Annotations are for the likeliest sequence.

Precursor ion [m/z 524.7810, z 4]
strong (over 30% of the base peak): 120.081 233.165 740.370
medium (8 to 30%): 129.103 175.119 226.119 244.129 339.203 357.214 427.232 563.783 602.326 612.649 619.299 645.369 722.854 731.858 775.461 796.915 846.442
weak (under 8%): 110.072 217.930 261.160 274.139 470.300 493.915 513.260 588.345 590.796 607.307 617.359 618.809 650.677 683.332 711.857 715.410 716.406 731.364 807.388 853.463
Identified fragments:
175.12: y1
588.35: y4
645.37: y5
716.41: y6
853.46: y7
427.23: y7²⁺
513.26: y9²⁺
563.78: y10²⁺
740.37: y13²⁺
493.92: y13³⁺
796.92: y14²⁺
612.65: y16³⁺
261.16: b2
618.81: y11-H2O²⁺
619.30: y11-NH3²⁺
683.33: y12-NH3²⁺
731.36: y13-H2O²⁺
731.86: y13-NH3²⁺
244.13: b4-NH3²⁺
233.17: a2
226.12: internal PQ
339.20: internal LPQ
357.21: internal LDK
470.30: internal LDKL
110.07: imm(H)
120.08: imm(F)
Leading candidate: FLDKLPQQTGDHAGIK(cam)DR [weak]; or FLDKLPQQTGDHAGIKD(cam)R [very weak]
Positional isomers that this scan does not fully resolve.
Observed mass: 2095.095 Da

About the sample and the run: This one is from Homo sapiens. Cleavage enzyme: trypsin. Acquisition details: instrument Q Exactive, fragmentation HCD.